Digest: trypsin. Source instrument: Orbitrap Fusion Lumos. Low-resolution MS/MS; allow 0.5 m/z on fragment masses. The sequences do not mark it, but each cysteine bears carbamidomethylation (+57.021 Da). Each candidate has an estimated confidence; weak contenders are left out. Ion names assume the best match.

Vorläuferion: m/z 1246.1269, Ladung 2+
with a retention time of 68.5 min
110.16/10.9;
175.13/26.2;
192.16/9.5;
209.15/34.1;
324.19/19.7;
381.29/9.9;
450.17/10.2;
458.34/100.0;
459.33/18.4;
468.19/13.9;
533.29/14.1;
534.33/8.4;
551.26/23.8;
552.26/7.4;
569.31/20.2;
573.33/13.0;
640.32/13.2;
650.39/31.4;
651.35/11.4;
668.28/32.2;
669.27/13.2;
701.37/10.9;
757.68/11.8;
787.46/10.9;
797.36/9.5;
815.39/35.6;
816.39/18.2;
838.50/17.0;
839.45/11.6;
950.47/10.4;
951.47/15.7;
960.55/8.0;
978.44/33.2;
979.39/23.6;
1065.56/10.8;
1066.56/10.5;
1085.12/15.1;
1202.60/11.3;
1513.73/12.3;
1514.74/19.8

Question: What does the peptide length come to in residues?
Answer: 22 amino acid residues.

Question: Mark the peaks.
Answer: 175.13 [y1 +R] | 458.34 [y4 +GIL] | 573.33 [y5 +D] | 701.37 [y6 +Q] | 838.50 [y7 +H] | 951.47 [y8 +L] | 1065.56 [y9 +N] | 1202.60 [y10 +H] | 1513.73 [y13 +PLT] | 757.68 [y13²⁺] | 209.15 [b2 +AH] | 324.19 [b3 +D] | 381.29 [b4 +G] | 468.19 [b5 +S] | 569.31 [b6 +T] | 668.28 [b7 +V] | 815.39 [b8 +F] | 978.44 [b9 +Y] | 450.17 [b5-H2O] | 551.26 [b6-H2O] | 650.39 [b7-H2O] | 797.36 [b8-H2O] | 960.55 [b9-H2O] | 640.32 [a7] | 787.46 [a8] | 950.47 [a9] | 110.16 [Imm-H] | 459.33 [y4+i] | 651.35 [b7-H2O+i] | 669.27 [b7+i] | 816.39 [b8+i] | 839.45 [y7+i] | 979.39 [b9+i]

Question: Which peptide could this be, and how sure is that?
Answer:
#1 AHDGSTVFYPLTHNLHQDGILR (confidence 0.99)

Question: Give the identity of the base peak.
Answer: The ion observed at m/z 458.34 is y4. It represents the last 4 residues (GILR), charge 1+.

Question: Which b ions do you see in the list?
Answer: b2, b3, b4, b5, b6, b7, b8 and b9.

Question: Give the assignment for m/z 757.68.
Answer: The peak at m/z 757.68 comes from y13²⁺, that is, the last 13 residues (PLTHNLHQDGILR), charge 2+.